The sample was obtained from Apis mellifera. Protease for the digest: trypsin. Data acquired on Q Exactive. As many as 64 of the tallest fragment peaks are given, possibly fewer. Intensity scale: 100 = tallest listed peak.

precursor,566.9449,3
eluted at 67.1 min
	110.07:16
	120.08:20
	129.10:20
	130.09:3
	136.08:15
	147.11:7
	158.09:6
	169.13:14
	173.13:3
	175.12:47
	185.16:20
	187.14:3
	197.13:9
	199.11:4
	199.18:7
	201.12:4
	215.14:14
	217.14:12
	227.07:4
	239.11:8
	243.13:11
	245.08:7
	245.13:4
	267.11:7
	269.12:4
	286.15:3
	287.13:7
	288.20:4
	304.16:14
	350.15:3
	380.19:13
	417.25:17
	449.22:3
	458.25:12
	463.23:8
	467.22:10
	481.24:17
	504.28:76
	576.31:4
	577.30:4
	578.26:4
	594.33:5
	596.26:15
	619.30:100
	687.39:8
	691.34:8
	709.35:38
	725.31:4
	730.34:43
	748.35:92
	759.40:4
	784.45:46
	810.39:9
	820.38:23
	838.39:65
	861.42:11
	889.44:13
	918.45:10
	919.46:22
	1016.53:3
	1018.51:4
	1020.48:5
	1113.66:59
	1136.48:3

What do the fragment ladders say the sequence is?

The precursor m/z of 566.9449 at charge 3+ translates to a neutral mass of 1697.813 Da.

y ions: C-terminus first, starting mass water plus a proton (19.018):
y1 175.12: +156.10 = R
y2 304.16: +129.04 = E
y3 417.25: +113.09 = L/I
y4 504.28: +87.03 = S
y5 619.30: +115.02 = D
y6 748.35: +129.05 = E
y7 861.42: +113.07 = L/I
The gap from the last y ion to the whole peptide (MH+) is 837.40, which corresponds to residues not identified by this step

The b ladder begins at 1.007 (a proton) and is read from the N-terminus:
b2 243.13: +242.12 = a gap consistent with E + L/I, or K + N
b3 380.19: +137.06 = H
b4 481.24: +101.05 = T
b5 594.33: +113.09 = L/I
b6 709.35: +115.02 = D
b7 838.39: +129.04 = E

The steps fix [242.12 Da]HTLDELEDSLER, where a mass stands for residues that they leave open. Leu and Ile weigh the same, so both are written L.

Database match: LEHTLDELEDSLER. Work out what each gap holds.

LE weighs 242.127, for the gap of 242.12.
Calculated mass 1697.811 Da; observed 1697.813 Da.

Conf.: 99%
Ions assigned:
y5 619.30
y6 748.35
y4 504.28
b7 838.39
y1 175.12
y6-H2O 730.34
b6 709.35
b7-H2O 820.38
y3 417.25
b4 481.24
imm H 110.07
a2 215.14
y2 304.16
b3 380.19
y7 861.42
b2 243.13
int(HTLD) 467.22
a7 810.39
b6-H2O 691.34
int(HT) 239.11
b4-H2O 463.23
y2-NH3 287.13
int(EH) 267.11
int(DE) 245.08
y1-NH3 158.09
b5 594.33
int(SL) 201.12
b5-H2O 576.31
int(DE-H2O) 227.07
int(SL-CO) 173.13
y2-H2O 286.15